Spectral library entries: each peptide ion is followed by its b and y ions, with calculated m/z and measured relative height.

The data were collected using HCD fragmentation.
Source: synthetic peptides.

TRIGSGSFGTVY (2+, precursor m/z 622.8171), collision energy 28
182.08 46 y1
258.16 5 b2
281.15 31 y2
371.24 3 b3
382.20 1 y3
403.71 4 b8++
428.26 2 b4
432.22 7 b9++
439.22 1 y4
482.75 22 b10++
515.29 4 b5
532.28 8 b11++
572.32 4 b6
586.29 1 y5
659.35 21 b7
806.42 23 b8
863.44 26 b9
964.48 100 b10
987.48 2 y10
1063.55 43 b11

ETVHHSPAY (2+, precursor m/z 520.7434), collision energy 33
182.08 100 y1
231.10 15 b2
253.12 21 y2
330.17 6 b3
346.16 18 b6++
350.17 57 y3
394.69 20 b7++
405.70 10 y7++
430.21 44 b8++
437.20 10 y4
456.22 9 y8++
467.22 25 b4
574.26 11 y5
604.28 27 b5
691.32 84 b6
711.32 18 y6
788.37 5 b7
810.39 13 y7
859.41 29 b8

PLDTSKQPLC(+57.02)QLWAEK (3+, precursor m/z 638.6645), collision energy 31
147.11 42 y1
211.14 83 b2
276.16 13 y2
326.17 34 b3
347.19 24 y3
385.71 12 b7++
427.22 20 b4
434.23 9 b8++
467.73 6 y7++
490.77 12 b9++
514.25 16 b5
533.27 30 y4
572.79 41 y9++
634.82 19 b11++
642.35 20 b6
646.36 19 y5
700.87 10 y11++
744.39 10 y12++
770.40 28 b7
774.41 17 y6
794.91 24 y13++
852.42 100 y14++
884.44 8 b15++
908.97 65 y15++
934.45 40 y7
1144.58 83 y9
1272.64 18 y10

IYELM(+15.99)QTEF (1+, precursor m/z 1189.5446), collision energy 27
166.09 4 y1
277.15 29 b2
295.13 4 y2
396.18 7 y3
406.20 100 b3
519.28 50 b4
524.24 26 y4
666.32 66 b5
671.27 48 y5
784.35 16 y6
794.38 52 b6
895.42 42 b7
913.40 5 y7
1024.47 25 b8

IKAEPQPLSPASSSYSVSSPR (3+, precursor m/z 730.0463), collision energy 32
175.12 10 y1
242.19 6 b2
272.17 14 y2
313.22 3 b3
334.19 14 b6++
359.20 19 y3
382.72 18 b7++
398.20 3 y7++
442.27 16 b4
446.24 53 y4
482.78 8 b9++
545.30 36 y5
612.80 24 y12++
632.34 100 y6
656.31 6 y13++
667.38 55 b6
697.37 3 b14++
761.38 6 y15++
764.43 5 b7
795.40 57 y7
877.51 16 b8
882.43 45 y8
964.55 37 b9
969.46 36 y9
1056.50 45 y10
1127.53 17 y11
1224.59 46 y12
1311.62 24 y13

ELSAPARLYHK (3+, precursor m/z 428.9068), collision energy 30
147.11 21 y1
243.13 2 b2
284.17 9 y2
394.23 2 y6++
442.76 100 y7++
447.24 2 y3
478.28 23 y8++
521.79 65 y9++
578.34 3 y10++
787.46 3 y6
884.51 19 y7

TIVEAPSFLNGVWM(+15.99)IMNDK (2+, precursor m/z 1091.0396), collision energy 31
147.11 5 y1
215.14 100 b2
262.14 7 y2
314.21 48 b3
376.18 26 y3
443.25 53 b4
507.22 35 y4
514.29 24 b5
620.31 20 y5
767.34 25 y6
845.44 8 b8
953.42 38 y7
1109.51 52 y9

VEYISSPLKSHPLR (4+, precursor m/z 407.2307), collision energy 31
175.12 14 y1
193.13 10 y3++
229.12 29 b2
261.66 2 y4++
288.20 5 y2
305.18 2 y5++
316.53 11 y8+++
345.54 2 y9+++
369.22 15 y6++
374.55 1 y10+++
385.26 35 y3
392.18 4 b3
412.25 2 y11+++
425.77 11 y7++
474.29 100 y8++
517.81 30 y9++
522.31 19 y4
561.32 89 y10++
609.35 59 y5
617.87 26 y11++
699.40 2 y12++
737.44 36 y6
850.53 12 y7
947.58 14 y8
1034.61 1 y9
1121.64 1 y10

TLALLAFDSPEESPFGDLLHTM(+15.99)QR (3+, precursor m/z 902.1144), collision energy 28
175.12 4 y1
215.14 42 b2
286.18 100 b3
303.18 3 y2
344.66 1 y5++
399.26 63 b4
450.21 4 y3
457.75 1 y7++
512.34 22 b5
543.77 1 y9++
551.26 10 y4
583.38 16 b6
665.83 8 y11++
688.32 15 y5
709.35 7 y12++
730.45 4 b7
773.87 3 y13++
801.40 5 y6
838.39 2 y14++
845.48 2 b8
886.92 44 y15++
914.49 6 y7
930.43 39 y16++
932.51 2 b9
987.95 32 y17++
1061.48 52 y18++
1086.54 3 y9
1097.00 66 y19++
1153.54 28 y20++
1201.58 1 b22++
1210.08 6 y21++
1233.60 1 y10
1245.60 9 y22++
1330.66 11 y11
1417.69 5 y12
1546.73 1 y13
1772.83 1 y15

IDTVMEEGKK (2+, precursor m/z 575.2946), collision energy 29
147.11 23 y1
229.12 52 b2
330.17 30 b3
332.23 13 y3
461.24 31 y8++
518.75 28 y9++
590.31 19 y5
721.35 100 y6
820.42 38 y7
921.47 79 y8
1003.48 6 b9
1036.50 65 y9

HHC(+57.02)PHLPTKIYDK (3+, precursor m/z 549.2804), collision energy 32
138.07 2 b2++
147.11 22 y1
262.14 9 y2
266.61 4 b4++
275.13 19 b2
335.14 100 b5++
391.68 17 b6++
425.20 10 y3
432.74 27 y7++
435.16 11 b3
538.29 10 y4
557.82 6 y9++
611.32 5 b10++
666.38 5 y5
669.27 26 b5
686.36 7 y11++
767.43 7 y6
782.35 12 b6
864.48 75 y7
977.57 9 y8
1211.68 4 y10